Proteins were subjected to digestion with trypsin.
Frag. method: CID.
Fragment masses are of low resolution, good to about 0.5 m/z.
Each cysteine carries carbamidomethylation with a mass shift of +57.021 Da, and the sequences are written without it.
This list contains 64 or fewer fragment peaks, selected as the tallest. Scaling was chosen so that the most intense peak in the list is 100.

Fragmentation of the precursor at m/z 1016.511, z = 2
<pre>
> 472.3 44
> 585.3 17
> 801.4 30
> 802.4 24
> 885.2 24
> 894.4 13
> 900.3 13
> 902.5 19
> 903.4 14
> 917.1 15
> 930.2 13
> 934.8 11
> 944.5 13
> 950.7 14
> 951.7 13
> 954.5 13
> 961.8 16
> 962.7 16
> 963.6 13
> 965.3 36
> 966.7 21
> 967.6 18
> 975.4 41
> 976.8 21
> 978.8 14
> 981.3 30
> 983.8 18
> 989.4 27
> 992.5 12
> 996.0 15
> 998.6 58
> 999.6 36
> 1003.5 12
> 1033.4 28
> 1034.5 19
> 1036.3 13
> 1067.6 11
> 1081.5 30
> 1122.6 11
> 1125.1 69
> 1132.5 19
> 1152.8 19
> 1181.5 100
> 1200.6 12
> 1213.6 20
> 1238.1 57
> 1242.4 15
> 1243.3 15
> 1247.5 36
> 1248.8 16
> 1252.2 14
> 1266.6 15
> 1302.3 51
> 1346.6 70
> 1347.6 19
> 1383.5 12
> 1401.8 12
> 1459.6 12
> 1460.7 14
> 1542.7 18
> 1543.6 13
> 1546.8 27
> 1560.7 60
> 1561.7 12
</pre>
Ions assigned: 472.3 -> y4, 585.3 -> y5, 801.4 -> y7, 902.5 -> y8, 1033.4 -> y9, 1132.5 -> y10, 1247.5 -> y11, 1346.6 -> y12, 1459.6 -> y13, 1546.8 -> y14, 894.4 -> y17 2+, 900.3 -> b9, 1560.7 -> b15, 1213.6 -> b12-H2O, 1542.7 -> b15-H2O, 903.4 -> y8 isotope, 1034.5 -> y9 isotope, 1347.6 -> y12 isotope, 1543.6 -> b15-H2O isotope, 1561.7 -> b15 isotope
Candidate sequences:
1. EDGLASIVDVMTSELPVEK - 99%
Elemental formula: C87H146N20O33S | Calculated monoisotopic mass: 2031.0082 Da | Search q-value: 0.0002 | Precursor neutral mass: 2031.007 Da